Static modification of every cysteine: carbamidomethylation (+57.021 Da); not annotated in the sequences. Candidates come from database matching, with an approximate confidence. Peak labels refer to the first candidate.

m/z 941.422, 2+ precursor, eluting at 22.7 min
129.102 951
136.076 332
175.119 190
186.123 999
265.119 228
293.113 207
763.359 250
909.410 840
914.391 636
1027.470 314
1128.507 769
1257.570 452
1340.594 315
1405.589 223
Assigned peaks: 175.119: y1 +R; 914.391: y7; 1027.470: y8 +L; 1257.570: y10 +ET; 293.113: b2 +YE; 265.119: a2; 136.076: imm. Y
Top hit: YEGKM[Oxidation]ETLGENEYFR - 90%
Mods: oxidation on M5
Molecular formula: C82H120N20O29S
Calculated monoisotopic mass: 1880.8251 Da
Backbone bonds with an ion: 5 of 14
Source protein: E3 ubiquitin-protein ligase CBL (CBL, P22681)
Species: Homo sapiens
Precursor neutral mass: 1880.829 Da

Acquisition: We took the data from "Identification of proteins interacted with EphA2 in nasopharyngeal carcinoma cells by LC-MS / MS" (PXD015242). Organism of origin: Homo sapiens. Proteins were cut into peptides with trypsin. Spectra from Q Exactive, fragmentation method HCD.